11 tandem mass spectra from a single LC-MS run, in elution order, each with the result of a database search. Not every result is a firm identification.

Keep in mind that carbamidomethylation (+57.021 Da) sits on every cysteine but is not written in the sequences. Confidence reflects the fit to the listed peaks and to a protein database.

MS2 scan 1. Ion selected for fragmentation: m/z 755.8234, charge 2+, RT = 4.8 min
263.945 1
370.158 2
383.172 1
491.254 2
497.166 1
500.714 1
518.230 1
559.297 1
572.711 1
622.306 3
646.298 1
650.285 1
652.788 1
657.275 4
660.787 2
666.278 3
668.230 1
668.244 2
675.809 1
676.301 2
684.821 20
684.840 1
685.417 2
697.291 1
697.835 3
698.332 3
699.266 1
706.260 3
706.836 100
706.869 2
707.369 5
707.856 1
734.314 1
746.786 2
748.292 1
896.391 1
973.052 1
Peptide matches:
#1 TS(+79.97)NERPGSGQGQGR (very low, 30%)
#2 TSNERPGS(+79.97)GQGQGR (very low, 15%)
#3 T(+79.97)SNERPGSGQGQGR (very low, 10%)
Annotated peaks for the leading candidate:
263.945 1 ?
370.158 2 ?
383.172 1 ?
491.254 2 y10-H2O++
497.166 1 ?
500.714 1 ?
518.230 1 ?
559.297 1 ?
572.711 1 ?
622.306 3 ?
646.298 1 ?
650.285 1 ?
652.788 1 ?
657.275 4 ?
660.787 2 ?
666.278 3 ?
668.230 1 ?
668.244 2 b5
675.809 1 ?
676.301 2 ?
684.821 20 ?
684.840 1 ?
685.417 2 ?
697.291 1 ?
697.835 3 ?
698.332 3 ?
699.266 1 ?
706.260 3 ?
706.836 100 parent-H3PO4++
706.869 2 ?
707.369 5 ?
707.856 1 ?
734.314 1 ?
746.786 2 ?
748.292 1 ?
896.391 1 ?
973.052 1 ?

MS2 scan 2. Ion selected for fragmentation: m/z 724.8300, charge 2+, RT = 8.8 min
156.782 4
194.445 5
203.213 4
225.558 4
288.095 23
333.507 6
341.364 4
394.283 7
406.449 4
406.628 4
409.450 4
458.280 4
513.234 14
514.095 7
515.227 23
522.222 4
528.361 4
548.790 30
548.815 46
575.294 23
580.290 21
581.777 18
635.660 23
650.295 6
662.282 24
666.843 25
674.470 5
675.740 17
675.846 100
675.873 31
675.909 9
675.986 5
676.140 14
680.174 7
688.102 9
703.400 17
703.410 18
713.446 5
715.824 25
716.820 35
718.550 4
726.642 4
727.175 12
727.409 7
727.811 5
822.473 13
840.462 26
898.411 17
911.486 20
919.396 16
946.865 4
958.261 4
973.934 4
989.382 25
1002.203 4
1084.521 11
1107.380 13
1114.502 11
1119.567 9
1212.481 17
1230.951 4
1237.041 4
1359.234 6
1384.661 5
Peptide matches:
#1 ANS(+79.97)GQAHKDEALK (very high, 99%)
Monoisotopic mass: 1447.6457 Da
Precursor error: -0.2 ppm
Bonds covered: 6 of 12
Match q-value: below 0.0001
Annotated peaks:
156.782 4 ?
194.445 5 ?
203.213 4 ?
225.558 4 ?
288.095 23 ?
333.507 6 ?
341.364 4 ?
394.283 7 ?
406.449 4 ?
406.628 4 ?
409.450 4 ?
458.280 4 ?
513.234 14 ?
514.095 7 ?
515.227 23 ?
522.222 4 ?
528.361 4 ?
548.790 30 y10++
548.815 46 ?
575.294 23 y5
580.290 21 ?
581.777 18 ?
635.660 23 ?
650.295 6 ?
662.282 24 ?
666.843 25 ?
674.470 5 ?
675.740 17 ?
675.846 100 parent-H3PO4++
675.873 31 ?
675.909 9 ?
675.986 5 ?
676.140 14 ?
680.174 7 ?
688.102 9 ?
703.400 17 y6
703.410 18 ?
713.446 5 ?
715.824 25 parent-H2O++
716.820 35 ?
718.550 4 ?
726.642 4 ?
727.175 12 ?
727.409 7 ?
727.811 5 ?
822.473 13 ?
840.462 26 y7
898.411 17 ?
911.486 20 y8
919.396 16 ?
946.865 4 ?
958.261 4 ?
973.934 4 ?
989.382 25 b9
1002.203 4 ?
1084.521 11 ?
1107.380 13 ?
1114.502 11 ?
1119.567 9 ?
1212.481 17 ?
1230.951 4 ?
1237.041 4 ?
1359.234 6 ?
1384.661 5 ?

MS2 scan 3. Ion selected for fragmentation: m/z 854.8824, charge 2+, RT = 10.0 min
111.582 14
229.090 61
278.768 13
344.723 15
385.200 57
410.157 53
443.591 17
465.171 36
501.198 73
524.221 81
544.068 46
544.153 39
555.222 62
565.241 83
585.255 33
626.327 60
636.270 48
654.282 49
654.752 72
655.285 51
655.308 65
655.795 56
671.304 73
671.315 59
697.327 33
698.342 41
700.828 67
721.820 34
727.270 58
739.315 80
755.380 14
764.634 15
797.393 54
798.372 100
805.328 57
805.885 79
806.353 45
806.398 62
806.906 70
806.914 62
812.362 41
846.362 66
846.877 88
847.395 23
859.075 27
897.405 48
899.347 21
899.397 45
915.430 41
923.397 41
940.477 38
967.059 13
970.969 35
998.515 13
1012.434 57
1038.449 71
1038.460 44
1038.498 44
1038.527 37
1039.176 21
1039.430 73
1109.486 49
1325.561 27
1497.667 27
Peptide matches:
#1 VNNGNTAPEDSS(+79.97)PAKK (low, 55%)
#2 VNNGNTAPEDS(+79.97)SPAKK (very low, 30%)
Annotated peaks for the leading candidate:
111.582 14 ?
229.090 61 ?
278.768 13 ?
344.723 15 ?
385.200 57 ?
410.157 53 ?
443.591 17 ?
465.171 36 ?
501.198 73 ?
524.221 81 ?
544.068 46 ?
544.153 39 ?
555.222 62 ?
565.241 83 ?
585.255 33 ?
626.327 60 ?
636.270 48 ?
654.282 49 b7-NH3
654.752 72 ?
655.285 51 ?
655.308 65 ?
655.795 56 ?
671.304 73 ?
671.315 59 b7
697.327 33 y6
698.342 41 ?
700.828 67 ?
721.820 34 ?
727.270 58 ?
739.315 80 y14-H2O++
755.380 14 ?
764.634 15 ?
797.393 54 ?
798.372 100 ?
805.328 57 ?
805.885 79 parent-H3PO4++
806.353 45 ?
806.398 62 ?
806.906 70 ?
806.914 62 ?
812.362 41 y7
846.362 66 parent-NH3++
846.877 88 ?
847.395 23 ?
859.075 27 ?
897.405 48 b9
899.347 21 ?
899.397 45 ?
915.430 41 ?
923.397 41 ?
940.477 38 y9-H3PO4
967.059 13 ?
970.969 35 ?
998.515 13 ?
1012.434 57 b10
1038.449 71 y9
1038.460 44 ?
1038.498 44 ?
1038.527 37 ?
1039.176 21 ?
1039.430 73 ?
1109.486 49 y10
1325.561 27 ?
1497.667 27 ?

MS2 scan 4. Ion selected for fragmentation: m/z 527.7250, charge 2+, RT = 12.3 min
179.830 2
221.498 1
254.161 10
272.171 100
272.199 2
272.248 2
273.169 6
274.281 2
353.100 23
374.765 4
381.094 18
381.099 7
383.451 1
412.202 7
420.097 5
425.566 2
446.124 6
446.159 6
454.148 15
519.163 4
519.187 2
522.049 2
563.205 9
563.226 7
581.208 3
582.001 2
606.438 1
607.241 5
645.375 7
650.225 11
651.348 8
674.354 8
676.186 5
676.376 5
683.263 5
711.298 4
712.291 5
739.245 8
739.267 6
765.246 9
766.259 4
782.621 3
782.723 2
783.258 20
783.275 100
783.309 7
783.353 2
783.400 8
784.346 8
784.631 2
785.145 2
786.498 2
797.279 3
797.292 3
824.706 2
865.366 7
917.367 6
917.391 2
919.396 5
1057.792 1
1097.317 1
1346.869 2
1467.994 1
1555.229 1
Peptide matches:
#1 HY(+79.97)TVSDPR (high, 90%)
Monoisotopic mass: 1053.4281 Da
Precursor error: +7.0 ppm
Bonds covered: 4 of 7
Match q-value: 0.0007
Annotated peaks:
179.830 2 ?
221.498 1 ?
254.161 10 y2-H2O
272.171 100 y2
272.199 2 ?
272.248 2 ?
273.169 6 ?
274.281 2 ?
353.100 23 a2
374.765 4 ?
381.094 18 b2
381.099 7 ?
383.451 1 ?
412.202 7 ?
420.097 5 ?
425.566 2 ?
446.124 6 ?
446.159 6 ?
454.148 15 a3
519.163 4 ?
519.187 2 ?
522.049 2 ?
563.205 9 b4-H2O
563.226 7 ?
581.208 3 b4
582.001 2 ?
606.438 1 ?
607.241 5 ?
645.375 7 ?
650.225 11 b5-H2O
651.348 8 ?
674.354 8 y6
676.186 5 ?
676.376 5 ?
683.263 5 ?
711.298 4 ?
712.291 5 ?
739.245 8 ?
739.267 6 ?
765.246 9 b6-H2O
766.259 4 ?
782.621 3 ?
782.723 2 ?
783.258 20 ?
783.275 100 b6
783.309 7 ?
783.353 2 ?
783.400 8 ?
784.346 8 ?
784.631 2 ?
785.145 2 ?
786.498 2 ?
797.279 3 ?
797.292 3 ?
824.706 2 ?
865.366 7 ?
917.367 6 y7
917.391 2 ?
919.396 5 ?
1057.792 1 ?
1097.317 1 ?
1346.869 2 ?
1467.994 1 ?
1555.229 1 ?

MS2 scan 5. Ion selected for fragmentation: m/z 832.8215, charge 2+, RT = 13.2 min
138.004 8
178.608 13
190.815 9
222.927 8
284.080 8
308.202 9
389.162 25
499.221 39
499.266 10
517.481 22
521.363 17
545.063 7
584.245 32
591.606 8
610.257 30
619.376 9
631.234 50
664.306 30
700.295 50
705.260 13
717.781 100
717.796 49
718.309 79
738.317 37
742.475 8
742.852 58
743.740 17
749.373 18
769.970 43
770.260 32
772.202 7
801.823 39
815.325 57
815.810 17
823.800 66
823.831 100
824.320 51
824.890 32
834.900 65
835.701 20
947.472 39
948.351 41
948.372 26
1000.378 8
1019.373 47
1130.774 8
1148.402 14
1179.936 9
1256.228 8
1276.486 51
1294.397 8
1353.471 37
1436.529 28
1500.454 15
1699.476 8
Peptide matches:
#1 TEGTQEADQY(+79.97)ADEK (high, 90%)
Monoisotopic mass: 1663.6251 Da
Precursor error: +2.0 ppm
Bonds covered: 6 of 13
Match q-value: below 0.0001
Annotated peaks:
138.004 8 ?
178.608 13 ?
190.815 9 ?
222.927 8 ?
284.080 8 ?
308.202 9 ?
389.162 25 b4
499.221 39 b5-H2O
499.266 10 ?
517.481 22 ?
521.363 17 ?
545.063 7 ?
584.245 32 ?
591.606 8 ?
610.257 30 ?
619.376 9 ?
631.234 50 ?
664.306 30 ?
700.295 50 b7-NH3
705.260 13 y5
717.781 100 y12++
717.796 49 ?
718.309 79 ?
738.317 37 ?
742.475 8 ?
742.852 58 ?
743.740 17 ?
749.373 18 ?
769.970 43 ?
770.260 32 ?
772.202 7 ?
801.823 39 ?
815.325 57 b8-NH3
815.810 17 ?
823.800 66 parent-H2O++
823.831 100 ?
824.320 51 parent-NH3++
824.890 32 ?
834.900 65 ?
835.701 20 ?
947.472 39 ?
948.351 41 y7
948.372 26 ?
1000.378 8 ?
1019.373 47 y8
1130.774 8 ?
1148.402 14 y9
1179.936 9 ?
1256.228 8 ?
1276.486 51 y10
1294.397 8 ?
1353.471 37 ?
1436.529 28 ?
1500.454 15 ?
1699.476 8 ?

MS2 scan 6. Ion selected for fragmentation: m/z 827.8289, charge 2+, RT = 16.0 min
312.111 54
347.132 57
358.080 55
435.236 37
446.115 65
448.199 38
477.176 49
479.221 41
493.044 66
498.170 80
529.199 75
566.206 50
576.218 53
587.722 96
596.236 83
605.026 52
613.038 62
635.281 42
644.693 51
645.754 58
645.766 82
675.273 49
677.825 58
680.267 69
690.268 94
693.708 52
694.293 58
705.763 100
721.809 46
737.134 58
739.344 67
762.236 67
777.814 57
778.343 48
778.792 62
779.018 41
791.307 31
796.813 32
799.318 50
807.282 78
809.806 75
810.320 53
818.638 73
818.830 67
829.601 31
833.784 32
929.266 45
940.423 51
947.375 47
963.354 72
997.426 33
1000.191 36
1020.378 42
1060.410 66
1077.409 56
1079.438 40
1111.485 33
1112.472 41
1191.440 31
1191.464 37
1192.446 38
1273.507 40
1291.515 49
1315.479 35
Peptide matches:
#1 GGYSVNGGSGENTY(+79.97)GR (very high, 98%)
Monoisotopic mass: 1653.6420 Da
Precursor error: +0.7 ppm
Bonds covered: 8 of 15
Annotated peaks:
312.111 54 ?
347.132 57 b4-H2O
358.080 55 ?
435.236 37 ?
446.115 65 ?
448.199 38 ?
477.176 49 ?
479.221 41 ?
493.044 66 ?
498.170 80 ?
529.199 75 ?
566.206 50 ?
576.218 53 y4
587.722 96 y11-NH3++
596.236 83 y11++
605.026 52 ?
613.038 62 ?
635.281 42 b7
644.693 51 ?
645.754 58 y12++
645.766 82 ?
675.273 49 b8-NH3
677.825 58 ?
680.267 69 y13-H2O++
690.268 94 y5
693.708 52 ?
694.293 58 ?
705.763 100 ?
721.809 46 ?
737.134 58 ?
739.344 67 ?
762.236 67 ?
777.814 57 ?
778.343 48 ?
778.792 62 ?
779.018 41 ?
791.307 31 ?
796.813 32 ?
799.318 50 y15++
807.282 78 ?
809.806 75 ?
810.320 53 ?
818.638 73 ?
818.830 67 parent-H2O++
829.601 31 ?
833.784 32 ?
929.266 45 ?
940.423 51 ?
947.375 47 b11-H2O
963.354 72 y8
997.426 33 ?
1000.191 36 ?
1020.378 42 y9
1060.410 66 ?
1077.409 56 y10
1079.438 40 b12
1111.485 33 ?
1112.472 41 ?
1191.440 31 y11
1191.464 37 ?
1192.446 38 y11 isotope
1273.507 40 y12-NH3
1291.515 49 ?
1315.479 35 ?

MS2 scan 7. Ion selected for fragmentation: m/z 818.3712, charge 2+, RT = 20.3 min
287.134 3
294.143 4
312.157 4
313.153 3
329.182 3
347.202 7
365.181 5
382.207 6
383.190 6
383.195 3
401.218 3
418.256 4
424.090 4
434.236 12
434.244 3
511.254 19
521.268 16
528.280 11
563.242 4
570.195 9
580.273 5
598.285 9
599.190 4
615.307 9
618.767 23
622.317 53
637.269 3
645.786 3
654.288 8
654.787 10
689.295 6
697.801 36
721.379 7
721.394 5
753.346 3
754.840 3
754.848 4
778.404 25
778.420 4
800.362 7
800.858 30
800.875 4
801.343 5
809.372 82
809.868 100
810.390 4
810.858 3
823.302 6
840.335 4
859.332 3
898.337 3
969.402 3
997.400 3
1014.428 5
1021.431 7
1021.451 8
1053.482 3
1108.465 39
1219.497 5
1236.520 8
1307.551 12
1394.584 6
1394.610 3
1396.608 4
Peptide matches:
#1 QLSAQSY(+79.97)GVTSSTAR (very high, 99%)
Monoisotopic mass: 1634.7301 Da
Precursor error: -1.4 ppm
Bonds covered: 11 of 14
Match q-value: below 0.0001
Annotated peaks:
287.134 3 int(SAQ)
294.143 4 ?
312.157 4 b3-NH3
313.153 3 ?
329.182 3 b3
347.202 7 y3
365.181 5 ?
382.207 6 b4-H2O
383.190 6 b4-NH3
383.195 3 ?
401.218 3 ?
418.256 4 ?
424.090 4 ?
434.236 12 y4
434.244 3 ?
511.254 19 b5-NH3
521.268 16 y5
528.280 11 b5
563.242 4 ?
570.195 9 ?
580.273 5 ?
598.285 9 b6-NH3
599.190 4 ?
615.307 9 b6
618.767 23 y11++
622.317 53 y6
637.269 3 ?
645.786 3 ?
654.288 8 y12++
654.787 10 y12++ isotope
689.295 6 y13-NH3++
697.801 36 y13++
721.379 7 y7
721.394 5 ?
753.346 3 ?
754.840 3 ?
754.848 4 ?
778.404 25 y8
778.420 4 ?
800.362 7 ?
800.858 30 ?
800.875 4 ?
801.343 5 ?
809.372 82 parent-H2O++
809.868 100 parent-NH3++
810.390 4 ?
810.858 3 ?
823.302 6 ?
840.335 4 b7-H2O
859.332 3 ?
898.337 3 b8-NH3
969.402 3 ?
997.400 3 b9-NH3
1014.428 5 b9
1021.431 7 y9
1021.451 8 ?
1053.482 3 ?
1108.465 39 y10
1219.497 5 y11-NH3
1236.520 8 y11
1307.551 12 y12
1394.584 6 y13
1394.610 3 ?
1396.608 4 ?

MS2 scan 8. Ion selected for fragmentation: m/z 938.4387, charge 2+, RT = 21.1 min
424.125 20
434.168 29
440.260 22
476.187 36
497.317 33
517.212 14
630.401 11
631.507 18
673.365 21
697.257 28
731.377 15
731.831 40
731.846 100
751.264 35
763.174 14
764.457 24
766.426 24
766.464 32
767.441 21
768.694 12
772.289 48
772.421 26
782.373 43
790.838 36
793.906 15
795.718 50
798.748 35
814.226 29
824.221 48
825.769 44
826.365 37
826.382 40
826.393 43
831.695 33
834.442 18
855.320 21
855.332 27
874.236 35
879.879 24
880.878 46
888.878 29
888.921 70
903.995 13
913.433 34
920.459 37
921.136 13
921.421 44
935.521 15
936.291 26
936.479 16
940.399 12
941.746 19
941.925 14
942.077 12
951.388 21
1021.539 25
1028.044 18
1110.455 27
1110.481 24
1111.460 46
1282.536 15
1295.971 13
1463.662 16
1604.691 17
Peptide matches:
#1 GPASTPTY(+79.97)SPAPTQPAPR (moderate, 80%)
#2 GPASTPT(+79.97)YSPAPTQPAPR (very low, 5%)
Annotated peaks for the leading candidate:
424.125 20 ?
434.168 29 ?
440.260 22 y4
476.187 36 ?
497.317 33 ?
517.212 14 ?
630.401 11 ?
631.507 18 ?
673.365 21 ?
697.257 28 ?
731.377 15 ?
731.831 40 ?
731.846 100 y13++
751.264 35 ?
763.174 14 ?
764.457 24 ?
766.426 24 y7
766.464 32 ?
767.441 21 ?
768.694 12 ?
772.289 48 ?
772.421 26 ?
782.373 43 y14++
790.838 36 ?
793.906 15 ?
795.718 50 ?
798.748 35 ?
814.226 29 ?
824.221 48 ?
825.769 44 ?
826.365 37 ?
826.382 40 ?
826.393 43 ?
831.695 33 ?
834.442 18 ?
855.320 21 ?
855.332 27 b8
874.236 35 ?
879.879 24 ?
880.878 46 ?
888.878 29 ?
888.921 70 ?
903.995 13 ?
913.433 34 ?
920.459 37 ?
921.136 13 ?
921.421 44 ?
935.521 15 ?
936.291 26 ?
936.479 16 ?
940.399 12 ?
941.746 19 ?
941.925 14 ?
942.077 12 ?
951.388 21 ?
1021.539 25 y10
1028.044 18 ?
1110.455 27 b11
1110.481 24 ?
1111.460 46 ?
1282.536 15 ?
1295.971 13 ?
1463.662 16 ?
1604.691 17 b16

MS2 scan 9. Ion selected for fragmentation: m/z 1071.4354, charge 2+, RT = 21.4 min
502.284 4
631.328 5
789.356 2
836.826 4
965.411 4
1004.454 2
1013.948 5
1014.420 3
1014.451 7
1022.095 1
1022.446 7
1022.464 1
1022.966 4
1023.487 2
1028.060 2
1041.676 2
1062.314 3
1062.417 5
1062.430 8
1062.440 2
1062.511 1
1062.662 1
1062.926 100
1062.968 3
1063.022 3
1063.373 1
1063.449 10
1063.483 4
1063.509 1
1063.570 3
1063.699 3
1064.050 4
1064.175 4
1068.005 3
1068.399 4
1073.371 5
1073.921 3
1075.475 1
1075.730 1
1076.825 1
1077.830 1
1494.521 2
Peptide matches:
#1 QLLDS(+79.97)DEEQEEDEGRNR (low, 60%)
Annotated peaks:
502.284 4 y4
631.328 5 y5
789.356 2 ?
836.826 4 ?
965.411 4 ?
1004.454 2 y8
1013.948 5 ?
1014.420 3 ?
1014.451 7 ?
1022.095 1 ?
1022.446 7 parent-H3PO4++
1022.464 1 ?
1022.966 4 ?
1023.487 2 ?
1028.060 2 ?
1041.676 2 ?
1062.314 3 ?
1062.417 5 ?
1062.430 8 parent-H2O++
1062.440 2 ?
1062.511 1 ?
1062.662 1 ?
1062.926 100 parent-NH3++
1062.968 3 ?
1063.022 3 ?
1063.373 1 ?
1063.449 10 ?
1063.483 4 ?
1063.509 1 ?
1063.570 3 ?
1063.699 3 ?
1064.050 4 ?
1064.175 4 ?
1068.005 3 ?
1068.399 4 ?
1073.371 5 ?
1073.921 3 ?
1075.475 1 ?
1075.730 1 ?
1076.825 1 ?
1077.830 1 ?
1494.521 2 b12-NH3

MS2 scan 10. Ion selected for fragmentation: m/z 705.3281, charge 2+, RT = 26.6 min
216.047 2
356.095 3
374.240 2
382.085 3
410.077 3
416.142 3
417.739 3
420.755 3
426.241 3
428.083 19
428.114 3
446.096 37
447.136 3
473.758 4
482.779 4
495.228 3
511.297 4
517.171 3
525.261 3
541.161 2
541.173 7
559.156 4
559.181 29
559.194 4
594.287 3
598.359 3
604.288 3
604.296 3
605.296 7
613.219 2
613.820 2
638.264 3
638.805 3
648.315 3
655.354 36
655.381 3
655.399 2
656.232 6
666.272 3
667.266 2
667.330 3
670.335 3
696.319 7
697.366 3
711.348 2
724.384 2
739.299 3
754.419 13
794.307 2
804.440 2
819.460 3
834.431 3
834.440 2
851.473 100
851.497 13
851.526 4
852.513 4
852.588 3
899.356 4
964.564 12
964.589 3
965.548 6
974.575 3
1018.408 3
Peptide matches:
#1 DSY(+79.97)LPVGSHNLK (very high, 99%)
Monoisotopic mass: 1408.6388 Da
Precursor error: +2.0 ppm
Bonds covered: 7 of 11
Annotated peaks:
216.047 2 ?
356.095 3 ?
374.240 2 y3
382.085 3 ?
410.077 3 ?
416.142 3 ?
417.739 3 ?
420.755 3 ?
426.241 3 y8++
428.083 19 b3-H2O
428.114 3 ?
446.096 37 b3
447.136 3 ?
473.758 4 ?
482.779 4 y9++
495.228 3 ?
511.297 4 y4
517.171 3 ?
525.261 3 ?
541.161 2 ?
541.173 7 b4-H2O
559.156 4 ?
559.181 29 b4
559.194 4 ?
594.287 3 ?
598.359 3 ?
604.288 3 ?
604.296 3 y10++
605.296 7 ?
613.219 2 ?
613.820 2 ?
638.264 3 ?
638.805 3 y11-H2O++
648.315 3 ?
655.354 36 y6
655.381 3 ?
655.399 2 ?
656.232 6 b5
666.272 3 ?
667.266 2 ?
667.330 3 ?
670.335 3 ?
696.319 7 parent-H2O++
697.366 3 ?
711.348 2 ?
724.384 2 ?
739.299 3 ?
754.419 13 y7
794.307 2 b7-H2O
804.440 2 ?
819.460 3 ?
834.431 3 ?
834.440 2 y8-NH3
851.473 100 y8
851.497 13 ?
851.526 4 ?
852.513 4 ?
852.588 3 ?
899.356 4 b8
964.564 12 y9
964.589 3 ?
965.548 6 ?
974.575 3 ?
1018.408 3 b9-H2O

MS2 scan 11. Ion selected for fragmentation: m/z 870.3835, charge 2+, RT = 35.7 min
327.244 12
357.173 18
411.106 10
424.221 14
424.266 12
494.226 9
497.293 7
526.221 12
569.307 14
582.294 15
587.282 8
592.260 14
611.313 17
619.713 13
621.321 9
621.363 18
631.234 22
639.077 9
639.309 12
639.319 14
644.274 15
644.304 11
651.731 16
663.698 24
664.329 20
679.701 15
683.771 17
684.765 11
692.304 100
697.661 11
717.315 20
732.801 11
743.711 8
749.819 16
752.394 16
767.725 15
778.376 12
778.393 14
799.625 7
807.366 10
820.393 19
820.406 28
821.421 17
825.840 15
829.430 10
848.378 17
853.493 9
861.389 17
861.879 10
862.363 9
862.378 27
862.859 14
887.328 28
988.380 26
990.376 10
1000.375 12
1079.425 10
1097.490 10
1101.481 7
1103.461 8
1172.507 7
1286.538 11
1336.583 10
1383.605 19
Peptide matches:
#1 AGIDPNAITY(+79.97)GYYNK (high, 90%)
Monoisotopic mass: 1738.7604 Da
Precursor error: -4.5 ppm
Bonds covered: 10 of 14
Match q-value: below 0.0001
Annotated peaks:
327.244 12 ?
357.173 18 b4
411.106 10 ?
424.221 14 y3
424.266 12 ?
494.226 9 ?
497.293 7 ?
526.221 12 ?
569.307 14 ?
582.294 15 ?
587.282 8 y4
592.260 14 ?
611.313 17 a7
619.713 13 ?
621.321 9 ?
621.363 18 ?
631.234 22 ?
639.077 9 ?
639.309 12 b7
639.319 14 ?
644.274 15 ?
644.304 11 y5
651.731 16 ?
663.698 24 ?
664.329 20 ?
679.701 15 ?
683.771 17 ?
684.765 11 ?
692.304 100 y11++
697.661 11 ?
717.315 20 ?
732.801 11 ?
743.711 8 ?
749.819 16 y12++
752.394 16 b8
767.725 15 ?
778.376 12 ?
778.393 14 ?
799.625 7 ?
807.366 10 ?
820.393 19 ?
820.406 28 ?
821.421 17 ?
825.840 15 ?
829.430 10 ?
848.378 17 ?
853.493 9 ?
861.389 17 parent-H2O++
861.879 10 parent-NH3++
862.363 9 ?
862.378 27 ?
862.859 14 ?
887.328 28 y6
988.380 26 y7
990.376 10 ?
1000.375 12 ?
1079.425 10 b10-NH3
1097.490 10 ?
1101.481 7 y8
1103.461 8 ?
1172.507 7 y9
1286.538 11 y10
1336.583 10 ?
1383.605 19 y11

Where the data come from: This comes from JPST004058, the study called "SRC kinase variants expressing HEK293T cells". Species: Homo sapiens. The sample: strain: HEK293T; material: cell lysate; extract: TiO2 phosphopeptide enrichment. Proteolysis: trypsin.